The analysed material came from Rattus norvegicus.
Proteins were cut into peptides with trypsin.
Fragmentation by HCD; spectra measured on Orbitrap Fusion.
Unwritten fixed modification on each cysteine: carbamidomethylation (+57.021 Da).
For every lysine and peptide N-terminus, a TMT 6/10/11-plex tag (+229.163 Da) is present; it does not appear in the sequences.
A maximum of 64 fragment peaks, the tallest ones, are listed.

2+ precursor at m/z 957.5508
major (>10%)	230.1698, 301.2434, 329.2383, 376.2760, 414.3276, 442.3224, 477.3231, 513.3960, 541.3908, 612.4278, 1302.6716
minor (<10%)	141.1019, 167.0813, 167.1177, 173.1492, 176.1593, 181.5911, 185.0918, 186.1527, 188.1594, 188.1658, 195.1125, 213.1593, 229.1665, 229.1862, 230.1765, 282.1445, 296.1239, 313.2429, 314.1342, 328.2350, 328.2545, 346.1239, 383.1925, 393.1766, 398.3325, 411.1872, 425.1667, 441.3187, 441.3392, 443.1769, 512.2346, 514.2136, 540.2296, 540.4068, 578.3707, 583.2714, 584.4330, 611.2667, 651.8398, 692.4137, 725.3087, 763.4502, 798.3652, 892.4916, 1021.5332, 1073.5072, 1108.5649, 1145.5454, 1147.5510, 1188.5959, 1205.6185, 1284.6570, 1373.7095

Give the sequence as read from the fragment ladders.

The precursor, m/z 957.5508 with charge state 2+, has neutral mass 1913.087 Da.

The y ions, taken from the C-terminus, build up from water plus a proton (19.018):
y1 376.2760: +357.2582 = K(+229.16)
y2 477.3231: +101.0471 = T
y3 578.3707: +101.0476 = T
y4 692.4137: +114.0430 = N
y5 763.4502: +71.0365 = A
y6 892.4916: +129.0414 = E
y7 1021.5332: +129.0416 = E
y8 1108.5649: +87.0317 = S
y9 1205.6185: +97.0536 = P
y10 1302.6716: +97.0531 = P
y11 1373.7095: +71.0379 = A
The last y ion falls 540.38 short of MH+, which corresponds to a gap (residues unknown)

Reading the b ions from the N-terminus, with a proton (1.007) as the start:
b1 329.2383: +328.2310 = V with the terminal +229.16
b2 442.3224: +113.0841 = L/I
b3 541.3908: +99.0684 = V
b4 612.4278: +71.0370 = A

The matched peptide is VLVAPPSEEANTTK, calculated mass 1913.088 Da. Note that the steps do not separate L from I.

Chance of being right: 99%
Ions assigned:
167.08 int. PS-H2O
167.12 int. PP-CO
185.09 int. PS
195.11 int. PP
213.16 int. LV
230.17 cleaved tag
282.14 int. PPS
296.12 int. PSE-H2O
301.24 a1
314.13 int. PSE
329.24 b1
346.12 int. SEE
376.28 y1
411.19 int. PPSE
414.33 a2
442.32 b2
443.18 int. PSEE
477.32 y2
513.40 a3
514.21 int. PSEEA
540.23 int. PPSEE
541.39 b3
578.37 y3
584.43 a4
611.27 int. PPSEEA
612.43 b4
651.84 y10(2+)
692.41 y4
763.45 y5
892.49 y6
1021.53 y7
1108.56 y8
1188.60 y9-NH3
1205.62 y9
1284.66 y10-H2O
1302.67 y10
1373.71 y11